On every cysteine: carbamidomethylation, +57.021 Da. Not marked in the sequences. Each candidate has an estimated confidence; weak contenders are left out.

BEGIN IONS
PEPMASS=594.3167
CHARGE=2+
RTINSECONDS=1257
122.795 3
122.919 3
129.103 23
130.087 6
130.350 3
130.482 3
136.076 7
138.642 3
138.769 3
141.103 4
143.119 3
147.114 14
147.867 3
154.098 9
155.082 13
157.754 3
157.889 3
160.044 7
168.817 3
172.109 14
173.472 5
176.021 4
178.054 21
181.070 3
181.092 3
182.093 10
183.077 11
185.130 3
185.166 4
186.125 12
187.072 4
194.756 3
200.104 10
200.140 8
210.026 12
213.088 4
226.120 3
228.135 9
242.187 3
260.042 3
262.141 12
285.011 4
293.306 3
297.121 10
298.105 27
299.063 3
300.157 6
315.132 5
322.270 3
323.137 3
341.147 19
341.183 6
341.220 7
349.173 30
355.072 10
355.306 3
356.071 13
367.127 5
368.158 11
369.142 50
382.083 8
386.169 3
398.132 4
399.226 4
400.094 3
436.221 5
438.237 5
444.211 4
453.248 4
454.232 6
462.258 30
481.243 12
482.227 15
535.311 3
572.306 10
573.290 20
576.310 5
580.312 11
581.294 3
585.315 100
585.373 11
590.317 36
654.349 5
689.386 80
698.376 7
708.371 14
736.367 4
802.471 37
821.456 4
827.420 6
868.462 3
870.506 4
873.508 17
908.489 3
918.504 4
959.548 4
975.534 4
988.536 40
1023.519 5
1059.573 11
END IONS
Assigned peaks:
mz,ion
147.114,y(1) +K
262.141,y(2) +D
349.173,y(3) +S
462.258,y(4) +L
590.317,y(5) +Q
689.386,y(6) +V
802.471,y(7) +L
873.508,y(8) +A
988.536,y(9) +D
1059.573,y(10) +A
200.104,b(2) +QA
315.132,b(3) +D
386.169,b(4) +A
129.103,y(1)-H2O
130.087,y(1)-NH3
572.306,y(5)-H2O
573.290,y(5)-NH3
182.093,b(2)-H2O
183.077,b(2)-NH3
297.121,b(3)-H2O
298.105,b(3)-NH3
368.158,b(4)-H2O
369.142,b(4)-NH3
481.243,b(5)-H2O
482.227,b(5)-NH3
580.312,b(6)-H2O
581.294,b(6)-NH3
708.371,b(7)-H2O
821.456,b(8)-H2O
908.489,b(9)-H2O
1023.519,b(10)-H2O
172.109,a(2)
585.315,precursor-H2O^2+
185.130,internal-AL
187.072,internal-AD
200.140,internal-VQ-CO
228.135,internal-VQ
300.157,internal-DAL
341.220,internal-LVQ
399.226,internal-DALV
444.211,internal-QLSD
Leading candidate: QADALVQLSDK
Estimated confidence: 99%
Other candidates: none
Mods: none
Chemical formula: C50H86N14O19
Error: -0.4 ppm
Matched intensity: 70%
Bond coverage: 10 of 10
Source protein: DNA recombination protein RmuC (KsCSTR_32960, Q1Q4J9)
Position in protein: 150-160
Taxon: Kuenenia stuttgartiensis
Observed mass: 1186.619 Da
Order not shown by the fragments: none

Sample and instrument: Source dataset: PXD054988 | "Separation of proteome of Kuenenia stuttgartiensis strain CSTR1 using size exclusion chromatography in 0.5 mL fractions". Taxonomy: Candidatus Kuenenia stuttgartensis. Experimental condition: run type: fraction series; strain: CSTR1; material: cell extract; extract: size exclusion fraction F4 (0.5 mL); fraction: F4. Proteins were digested with trypsin. Fragment spectra were generated by HCD and measured on Orbitrap Fusion.